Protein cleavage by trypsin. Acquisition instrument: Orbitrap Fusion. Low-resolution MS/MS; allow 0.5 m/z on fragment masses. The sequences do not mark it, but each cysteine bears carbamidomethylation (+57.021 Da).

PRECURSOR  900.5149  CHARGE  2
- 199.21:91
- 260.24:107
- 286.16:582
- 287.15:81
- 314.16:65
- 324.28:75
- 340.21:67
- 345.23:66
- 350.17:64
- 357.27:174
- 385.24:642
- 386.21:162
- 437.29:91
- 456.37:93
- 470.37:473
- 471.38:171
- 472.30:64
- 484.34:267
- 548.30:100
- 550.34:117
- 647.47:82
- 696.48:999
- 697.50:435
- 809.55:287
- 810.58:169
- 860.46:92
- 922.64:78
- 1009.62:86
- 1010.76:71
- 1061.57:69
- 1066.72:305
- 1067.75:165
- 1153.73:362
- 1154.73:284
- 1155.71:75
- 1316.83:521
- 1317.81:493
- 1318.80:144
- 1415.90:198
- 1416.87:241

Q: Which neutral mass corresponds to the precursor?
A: Multiplying (m/z − 1.00728) by 2 gives a neutral mass of 1799.015 Da.

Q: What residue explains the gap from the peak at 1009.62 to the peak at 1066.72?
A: Spacing 57.10 -> glycine (G), residue mass 57.02.

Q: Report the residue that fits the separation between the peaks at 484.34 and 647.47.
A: The distance between the peaks is 163.13, which fits the residue mass of tyrosine (Y), 163.06.

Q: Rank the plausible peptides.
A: ADVVVYSGSLIPEPILK, 99%

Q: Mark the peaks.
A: 260.24 (y2); 470.37 (y4); 696.48 (y6); 809.55 (y7); 922.64 (y8); 1009.62 (y9); 1066.72 (y10); 1153.73 (y11); 1316.83 (y12); 1415.90 (y13); 286.16 (b3); 385.24 (b4); 484.34 (b5); 647.47 (b6); 860.46 (b9-H2O); 357.27 (a4); 456.37 (a5); 386.21 (b4 13C); 471.38 (y4 13C); 697.50 (y6 13C); 810.58 (y7 13C); 1067.75 (y10 13C); 1154.73 (y11 13C); 1317.81 (y12 13C)

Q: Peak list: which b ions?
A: b3, b4, b5 and b6.

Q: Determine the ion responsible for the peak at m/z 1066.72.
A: That peak, m/z 1066.72, is y10: the last 10 residues (GSLIPEPILK), charge 1+.

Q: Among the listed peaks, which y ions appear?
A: y2, y4, y6, y7, y8, y9, y10, y11, y12 and y13.

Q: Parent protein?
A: Precorrin-4 C11-methyltransferase (Nmar_0059, A9A550), residues 28 to 44.